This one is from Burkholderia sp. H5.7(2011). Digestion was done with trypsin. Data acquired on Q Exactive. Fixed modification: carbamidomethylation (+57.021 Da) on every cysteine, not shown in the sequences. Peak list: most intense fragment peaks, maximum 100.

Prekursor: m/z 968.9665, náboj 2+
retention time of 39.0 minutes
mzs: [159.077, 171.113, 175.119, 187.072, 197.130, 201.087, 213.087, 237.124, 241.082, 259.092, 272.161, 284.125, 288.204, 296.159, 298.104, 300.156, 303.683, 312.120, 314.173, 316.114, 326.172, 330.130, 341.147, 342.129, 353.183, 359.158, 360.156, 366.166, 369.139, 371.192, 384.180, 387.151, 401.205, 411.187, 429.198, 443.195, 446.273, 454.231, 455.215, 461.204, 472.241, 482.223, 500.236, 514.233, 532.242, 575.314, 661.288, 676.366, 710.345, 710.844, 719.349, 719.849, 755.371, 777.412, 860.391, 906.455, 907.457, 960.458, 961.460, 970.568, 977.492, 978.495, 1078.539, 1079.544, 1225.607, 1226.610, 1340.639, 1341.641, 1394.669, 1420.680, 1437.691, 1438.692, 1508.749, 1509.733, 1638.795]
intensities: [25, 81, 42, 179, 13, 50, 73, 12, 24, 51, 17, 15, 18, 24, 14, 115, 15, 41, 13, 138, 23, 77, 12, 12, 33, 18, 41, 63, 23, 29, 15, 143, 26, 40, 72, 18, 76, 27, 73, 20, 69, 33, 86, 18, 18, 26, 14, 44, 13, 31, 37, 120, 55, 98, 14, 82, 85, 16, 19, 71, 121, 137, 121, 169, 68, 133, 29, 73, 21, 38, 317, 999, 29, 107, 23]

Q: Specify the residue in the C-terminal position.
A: R (arginine).

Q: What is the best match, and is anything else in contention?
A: {"LGEEAPDFTAETTEGTIR": "99%"}

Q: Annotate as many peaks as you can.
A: {"y1": 175.12, "y2": 288.20, "y4": 446.27, "y5": 575.31, "y6": 676.37, "y7": 777.41, "y8": 906.46, "y9": 977.49, "y10": 1078.54, "y11": 1225.61, "y12": 1340.64, "y13": 1437.69, "y13(2+)": 719.35, "b2": 171.11, "b3": 300.16, "b4": 429.20, "b5": 500.24, "y13-18(2+)": 710.35, "b4-18": 411.19, "b5-18": 482.22, "a3": 272.16, "a4": 401.21, "a5": 472.24, "precursor-17(2+)": 960.46, "internal APD": 284.13, "internal GEE-18": 298.10, "internal EEA-18": 312.12, "internal GEE": 316.11, "internal EEA": 330.13, "internal PDF": 360.16, "internal GEEA": 387.15, "internal PDFT": 461.20, "internal PDFTA": 532.24, "internal PDFTAE": 661.29, "y8+i": 907.46, "y9+i": 978.50}

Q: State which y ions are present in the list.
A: y1, y2, y4, y5, y6, y7, y8, y9, y10, y11, y12 and y13.